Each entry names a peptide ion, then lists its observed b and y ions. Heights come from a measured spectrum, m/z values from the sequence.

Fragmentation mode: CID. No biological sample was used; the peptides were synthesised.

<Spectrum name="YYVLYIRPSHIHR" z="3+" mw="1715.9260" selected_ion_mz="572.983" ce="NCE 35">
<Mz>175.119 327.134 373.706 426.202 451.757 486.271 508.299 539.286 589.831 646.373 646.843 695.907 702.350 703.385 746.406 771.914 777.439 971.535</Mz>
<int>20 190 10 90 50 20 140 40 200 240 360 1000 50 10 30 90 90 30</int>
<annotation>"y1" "b2" "y6^2" "b3" "y7^2" "b7^2" "y8^2" "b4" "y9^2" "y10^2" "b10^2" "y11^2" "b5" "b11^2" "y6" "b12^2" "y12^2" "b7"</annotation>
</Spectrum>

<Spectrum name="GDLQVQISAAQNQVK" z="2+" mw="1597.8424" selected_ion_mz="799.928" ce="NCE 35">
<Mz>246.181 286.140 374.240 414.198 423.227 479.769 488.283 513.267 593.333 616.341 641.325 657.362 687.378 713.904 754.409 758.416 771.418 841.441 845.448 912.479 958.532 983.516 1086.590 1111.574 1185.659 1225.617 1353.676 1452.744</Mz>
<int>30 40 40 90 10 20 140 280 220 310 240 90 380 60 650 790 120 370 1000 210 500 150 650 150 230 50 140 120</int>
<annotation>"y2" "b3" "y3" "b4" "y8^2" "y9^2" "y4" "b5" "y11^2" "y5" "b6" "y12^2" "y6" "y13^2" "b7" "y7" "y14^2" "b8" "y8" "b9" "y9" "b10" "y10" "b11" "y11" "b12" "b13" "b14"</annotation>
</Spectrum>

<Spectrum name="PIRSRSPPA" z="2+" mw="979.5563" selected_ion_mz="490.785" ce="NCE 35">
<Mz>187.108 211.144 284.160 305.693 349.209 367.245 371.193 397.735 442.259 446.262 454.277 527.294 610.378 614.326 697.410 794.463 883.511</Mz>
<int>279 70 1000 163 302 116 47 93 93 209 209 47 209 279 47 47 23</int>
<annotation>"y2" "b2" "y3" "b5^2" "b6^2" "b3" "y4" "b7^2" "y8^2" "b8^2" "b4" "y5" "b5" "y6" "b6" "b7" "y8"</annotation>
</Spectrum>

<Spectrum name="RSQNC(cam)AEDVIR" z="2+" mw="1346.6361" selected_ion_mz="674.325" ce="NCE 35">
<Mz>244.140 288.203 372.199 387.271 481.193 486.242 502.298 530.727 631.341 646.273 702.378 717.310 846.352 862.409 961.379 976.452 1060.448 1104.510 1173.532 1191.542</Mz>
<int>20 20 20 710 30 40 180 40 20 30 30 40 210 50 1000 30 170 20 260 110</int>
<annotation>"b2" "y2" "b3" "y3" "b8^2" "b4" "y4" "b9^2" "y5" "b5" "y6" "b6" "b7" "y7" "b8" "y8" "b9" "y9" "b10" "y10"</annotation>
</Spectrum>

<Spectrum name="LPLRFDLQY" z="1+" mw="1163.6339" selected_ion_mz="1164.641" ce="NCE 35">
<Mz>480.329 627.398 742.425 841.420 855.509 954.504 983.567 1051.557</Mz>
<int>90 40 1000 90 130 60 310 20</int>
<annotation>"b4" "b5" "b6" "y6" "b7" "y7" "b8" "y8"</annotation>
</Spectrum>

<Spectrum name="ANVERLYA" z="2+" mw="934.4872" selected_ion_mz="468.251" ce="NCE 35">
<Mz>186.087 253.118 366.202 414.198 423.727 432.732 522.303 570.299 683.383 750.414 846.447</Mz>
<int>16 531 203 94 1000 109 781 47 141 31 62</int>
<annotation>"b2" "y2" "y3" "b4" "b7^2" "y7^2" "y4" "b5" "b6" "y6" "b7"</annotation>
</Spectrum>

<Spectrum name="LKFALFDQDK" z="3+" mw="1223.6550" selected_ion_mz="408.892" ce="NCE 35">
<Mz>147.113 230.650 242.186 253.116 262.140 287.192 326.650 360.726 383.193 389.255 390.198 418.239 460.292 482.269 492.245 505.225 539.782 556.293 573.376 652.294 720.444 765.378</Mz>
<int>40 10 70 70 50 330 1000 390 90 30 240 80 100 20 260 810 40 250 450 700 40 20</int>
<annotation>"y1" "b4^2" "b2" "y4^2" "y2" "b5^2" "y5^2" "b6^2" "y6^2" "b3" "y3" "b7^2" "b4" "b8^2" "y8^2" "y4" "b9^2" "y9^2" "b5" "y5" "b6" "y6"</annotation>
</Spectrum>

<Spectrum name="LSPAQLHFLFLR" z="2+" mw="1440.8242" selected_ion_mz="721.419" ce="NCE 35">
<Mz>288.203 298.176 435.271 473.287 497.272 537.316 548.355 572.835 577.821 610.356 621.361 634.364 664.877 695.424 747.415 832.483 894.483 945.567 1007.567 1073.625 1144.663 1154.636 1241.715 1267.720</Mz>
<int>20 20 50 10 20 40 50 40 10 20 1000 20 150 70 30 140 20 110 40 50 30 20 30 30</int>
<annotation>"y2" "b3" "y3" "y7^2" "b5" "y8^2" "y4" "y9^2" "b10^2" "b6" "y10^2" "b11^2" "y11^2" "y5" "b7" "y6" "b8" "y7" "b9" "y8" "y9" "b10" "y10" "b11"</annotation>
</Spectrum>

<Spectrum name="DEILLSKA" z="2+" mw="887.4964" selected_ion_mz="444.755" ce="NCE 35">
<Mz>218.150 245.077 305.182 322.721 358.161 387.242 400.232 418.266 471.245 531.350 584.329 644.434 671.361 799.456</Mz>
<int>40 280 130 20 230 20 1000 230 170 350 230 270 150 190</int>
<annotation>"y2" "b2" "y3" "y6^2" "b3" "y7^2" "b7^2" "y4" "b4" "y5" "b5" "y6" "b6" "b7"</annotation>
</Spectrum>

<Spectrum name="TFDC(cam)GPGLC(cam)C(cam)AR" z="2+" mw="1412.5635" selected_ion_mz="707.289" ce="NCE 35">
<Mz>246.156 249.123 364.150 368.665 406.187 417.191 445.702 524.181 525.718 566.217 581.202 583.231 656.765 678.255 679.301 735.277 736.323 833.376 848.361 890.397 1008.391 1050.428 1165.455 1168.422 1239.459</Mz>
<int>40 130 160 10 250 70 110 180 240 1000 290 830 130 80 370 30 90 990 390 970 120 420 460 60 110</int>
<annotation>"y2" "b2" "b3" "y6^2" "y3" "y7^2" "y8^2" "b4" "y9^2" "y4" "b5" "y10^2" "y11^2" "b6" "y5" "b7" "y6" "y7" "b8" "y8" "b9" "y9" "y10" "b10" "b11"</annotation>
</Spectrum>

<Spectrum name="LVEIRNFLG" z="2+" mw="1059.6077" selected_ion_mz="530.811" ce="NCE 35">
<Mz>189.123 213.160 336.192 342.202 360.214 424.735 436.753 450.235 455.286 474.269 493.295 606.336 611.388 719.420 725.430 848.462 872.499</Mz>
<int>50 90 20 50 20 50 190 30 120 90 1000 70 50 90 40 390 210</int>
<annotation>"y2" "b2" "y3" "b3" "y6^2" "y7^2" "b7^2" "y4" "b4" "y8^2" "b8^2" "y5" "b5" "y6" "b6" "y7" "b7"</annotation>
</Spectrum>

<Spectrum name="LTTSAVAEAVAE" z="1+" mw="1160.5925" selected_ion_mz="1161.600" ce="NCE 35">
<Mz>573.324 589.283 644.361 688.351 759.388 773.404 844.441 846.420 943.509 1014.547</Mz>
<int>33 33 65 22 22 98 413 11 1000 728</int>
<annotation>"b6" "y6" "b7" "y7" "y8" "b8" "b9" "y9" "b10" "b11"</annotation>
</Spectrum>

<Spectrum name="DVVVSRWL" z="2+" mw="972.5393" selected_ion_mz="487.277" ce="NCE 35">
<Mz>215.103 314.171 318.181 380.229 413.239 421.730 429.763 474.282 500.271 561.314 656.373 660.383 759.451 842.452</Mz>
<int>530 610 160 390 420 100 20 150 90 720 250 1000 850 200</int>
<annotation>"b2" "b3" "y2" "y6^2" "b4" "b7^2" "y7^2" "y3" "b5" "y4" "b6" "y5" "y6" "b7"</annotation>
</Spectrum>

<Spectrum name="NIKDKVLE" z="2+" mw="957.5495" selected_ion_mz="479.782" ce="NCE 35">
<Mz>148.060 228.134 261.145 349.713 356.229 366.219 406.255 422.761 471.256 488.308 599.351 603.335 698.420 731.430 811.504</Mz>
<int>30 60 90 30 30 50 160 110 1000 20 30 120 90 290 60</int>
<annotation>"y1" "b2" "y2" "b6^2" "b3" "y6^2" "b7^2" "y7^2" "b4" "y4" "b5" "y5" "b6" "y6" "b7"</annotation>
</Spectrum>